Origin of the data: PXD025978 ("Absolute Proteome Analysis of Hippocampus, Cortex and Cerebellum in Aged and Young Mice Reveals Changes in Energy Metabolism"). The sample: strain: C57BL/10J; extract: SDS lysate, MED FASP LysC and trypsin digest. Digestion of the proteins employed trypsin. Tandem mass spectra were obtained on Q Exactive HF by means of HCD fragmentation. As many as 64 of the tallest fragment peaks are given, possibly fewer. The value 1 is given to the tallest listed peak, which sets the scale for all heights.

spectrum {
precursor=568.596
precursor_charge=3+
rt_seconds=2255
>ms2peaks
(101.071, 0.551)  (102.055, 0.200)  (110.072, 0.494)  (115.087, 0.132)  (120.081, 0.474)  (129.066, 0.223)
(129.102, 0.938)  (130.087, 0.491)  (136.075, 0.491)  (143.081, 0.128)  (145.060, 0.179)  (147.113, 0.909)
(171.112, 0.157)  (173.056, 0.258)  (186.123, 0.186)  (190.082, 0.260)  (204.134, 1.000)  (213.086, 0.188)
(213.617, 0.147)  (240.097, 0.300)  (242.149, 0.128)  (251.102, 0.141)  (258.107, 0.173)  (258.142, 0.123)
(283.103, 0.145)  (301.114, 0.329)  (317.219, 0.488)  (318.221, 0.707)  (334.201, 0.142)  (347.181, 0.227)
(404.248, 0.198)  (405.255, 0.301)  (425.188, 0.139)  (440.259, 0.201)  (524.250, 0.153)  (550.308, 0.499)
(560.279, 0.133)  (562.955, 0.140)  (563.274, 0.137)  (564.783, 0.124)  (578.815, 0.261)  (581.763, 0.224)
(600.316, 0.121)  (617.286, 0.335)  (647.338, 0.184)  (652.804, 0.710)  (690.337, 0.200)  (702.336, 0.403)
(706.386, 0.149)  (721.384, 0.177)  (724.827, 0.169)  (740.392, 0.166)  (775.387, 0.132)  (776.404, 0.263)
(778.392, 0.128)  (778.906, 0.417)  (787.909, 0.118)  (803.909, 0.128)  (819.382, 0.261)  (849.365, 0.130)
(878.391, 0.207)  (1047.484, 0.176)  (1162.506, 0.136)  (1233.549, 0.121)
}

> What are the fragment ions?
147.113: y1, 690.337: y5, 819.382: y6, 1047.484: y8, 524.250: y8++, 1162.506: y9, 581.763: y9++, 1233.549: y10, 617.286: y10++, 652.804: y11++, 702.336: y12++, 173.056: b2, 301.114: b3, 129.102: y1-H2O, 130.087: y1-NH3, 258.142: y2-H2O, 283.103: b3-H2O, 145.060: a2, 242.149: internal VAA, 258.107: internal AAD, 101.071: imm. Q, 102.055: imm. E

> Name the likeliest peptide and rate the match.
DGQVAADDLEEEREK (confident, 99%)

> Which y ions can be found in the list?
y1, y5, y6, y8, y9, y10, y11 and y12.

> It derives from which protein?
Microtubule-associated protein 9 (Map9, Q3TRR0), residues 304 to 318.